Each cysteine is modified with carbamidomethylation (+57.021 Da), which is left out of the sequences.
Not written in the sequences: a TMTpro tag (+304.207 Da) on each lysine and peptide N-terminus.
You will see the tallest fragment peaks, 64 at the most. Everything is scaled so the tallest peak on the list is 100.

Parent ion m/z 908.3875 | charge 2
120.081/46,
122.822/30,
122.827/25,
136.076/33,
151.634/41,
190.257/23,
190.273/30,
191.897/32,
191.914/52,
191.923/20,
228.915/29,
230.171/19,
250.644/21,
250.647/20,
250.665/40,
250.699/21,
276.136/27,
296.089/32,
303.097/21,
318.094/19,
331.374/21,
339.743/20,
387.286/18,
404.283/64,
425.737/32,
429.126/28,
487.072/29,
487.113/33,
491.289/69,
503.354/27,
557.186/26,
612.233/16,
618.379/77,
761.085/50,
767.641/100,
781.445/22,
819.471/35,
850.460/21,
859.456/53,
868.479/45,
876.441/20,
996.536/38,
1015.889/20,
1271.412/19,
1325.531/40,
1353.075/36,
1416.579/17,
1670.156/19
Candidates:
  VVDYSQFQES[+79.9663]DD - almost certain
Modified residues: phosphorylation on S10; Mass error: +1.8 ppm; Backbone bonds with an ion: 6 of 11; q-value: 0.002; Peptide ends: one end was not made by the enzyme; Stretches of unproven order: F7-D12
Peaks accounted for: 120.081 [imm. F], 136.076 [imm. Y], 318.094 [y3-H3PO4], 404.283 [b1], 503.354 [b2], 618.379 [b3], 781.445 [b4], 850.460 [b5-H2O], 868.479 [b5], 996.536 [b6]

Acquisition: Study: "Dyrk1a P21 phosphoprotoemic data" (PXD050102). In terms of species, the sample is from Mus musculus. Conditions of this sample: material: whole brain; time: postnatal day 21; extract: phosphopeptide immunoaffinity enrichment. Proteolytic enzyme: trypsin. Measured on Orbitrap Fusion (HCD).